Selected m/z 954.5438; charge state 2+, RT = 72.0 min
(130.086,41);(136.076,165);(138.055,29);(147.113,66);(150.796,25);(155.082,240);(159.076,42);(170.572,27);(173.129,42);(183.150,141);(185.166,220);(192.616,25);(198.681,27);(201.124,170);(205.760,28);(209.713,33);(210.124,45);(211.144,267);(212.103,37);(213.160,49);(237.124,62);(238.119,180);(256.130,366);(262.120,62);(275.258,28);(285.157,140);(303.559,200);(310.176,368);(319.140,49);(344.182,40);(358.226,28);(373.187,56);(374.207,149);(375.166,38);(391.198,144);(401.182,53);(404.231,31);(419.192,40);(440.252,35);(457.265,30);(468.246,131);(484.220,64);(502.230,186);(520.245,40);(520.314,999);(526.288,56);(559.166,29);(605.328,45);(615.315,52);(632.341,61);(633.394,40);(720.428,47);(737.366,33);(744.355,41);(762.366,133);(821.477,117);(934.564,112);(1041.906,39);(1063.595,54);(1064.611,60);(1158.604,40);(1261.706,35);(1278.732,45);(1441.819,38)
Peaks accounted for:
m/z 130.086: y1-NH3
m/z 136.076: Imm-Y
m/z 147.113: y1
m/z 185.166: a2
m/z 213.160: b2
m/z 238.119: int(PGT-H2O)
m/z 256.130: int(PGT)
m/z 310.176: y2
m/z 344.182: int(TLE)
m/z 374.207: int(PLY)
m/z 419.192: int(PGTY)
m/z 457.265: int(TLEI)
m/z 520.314: y4
m/z 633.394: y5
m/z 720.428: y6
m/z 821.477: y7
m/z 934.564: y8
m/z 1063.595: y9
Ranking:
  LVPGTYTLEITSIPLYK [0.99]
Molecular formula: C91H146N18O26
Monoisotopic mass: 1907.0656 Da
Precursor error: +3.9 ppm
Bond coverage: 9 of 16
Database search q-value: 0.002
Protein match: Fibrillin-2 (FBN2, F6ZXJ2)
Residues: 2863-2879
Precursor neutral mass: 1907.073 Da
Order not shown by the fragments: L1-V2, P3-L8, P14-L15

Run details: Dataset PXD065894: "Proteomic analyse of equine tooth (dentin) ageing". Species sampled: Equus caballus. Sample conditions: material: dentin. Proteolysis: trypsin. The spectra were recorded on Q Exactive HF.